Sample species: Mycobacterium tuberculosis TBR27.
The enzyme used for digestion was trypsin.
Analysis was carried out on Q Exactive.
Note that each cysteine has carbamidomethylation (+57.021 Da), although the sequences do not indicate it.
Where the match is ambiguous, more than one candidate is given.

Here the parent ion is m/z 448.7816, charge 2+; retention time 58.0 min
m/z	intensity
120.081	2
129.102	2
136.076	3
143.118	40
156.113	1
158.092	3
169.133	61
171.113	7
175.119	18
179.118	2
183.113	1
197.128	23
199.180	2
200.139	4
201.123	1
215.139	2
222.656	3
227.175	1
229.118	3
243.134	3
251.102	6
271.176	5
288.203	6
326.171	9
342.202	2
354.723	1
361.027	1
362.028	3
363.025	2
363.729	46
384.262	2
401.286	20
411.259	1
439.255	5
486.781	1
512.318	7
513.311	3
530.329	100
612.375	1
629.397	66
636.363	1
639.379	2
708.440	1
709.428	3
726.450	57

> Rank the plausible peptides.
GLPVELLR
Estimated probability: 99%

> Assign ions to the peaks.
143.118 a_2+ | 158.092 y_1-NH3+ | 169.133 int. PV-CO | 171.113 b_2+ | 175.119 y_1+ | 197.128 int. PV | 199.180 int. LL-CO | 201.123 int. VE-CO | 215.139 int. EL-CO | 227.175 int. LL | 229.118 int. VE | 243.134 int. EL | 271.176 y_2-NH3+ | 288.203 y_2+ | 326.171 int. PVE | 342.202 int. VEL | 354.723 y_6-H2O++ | 363.729 y_6++ | 384.262 y_3-NH3+ | 401.286 y_3+ | 439.255 int. LPVE | 512.318 y_4-H2O+ | 530.329 y_4+ | 612.375 y_5-NH3+ | 629.397 y_5+ | 708.440 y_6-H2O+ | 709.428 y_6-NH3+ | 726.450 y_6+

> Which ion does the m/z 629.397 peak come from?
m/z 629.397 represents y_5+, namely the last 5 residues (VELLR), charge 1+.

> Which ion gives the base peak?
Peak m/z 530.329 -> y_4+: the last 4 residues (ELLR), charge 1+.

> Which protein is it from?
Putative methyltransferase Rv1407 (Rv1407, P9WGX3), residues 316 to 323.

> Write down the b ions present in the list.
b2.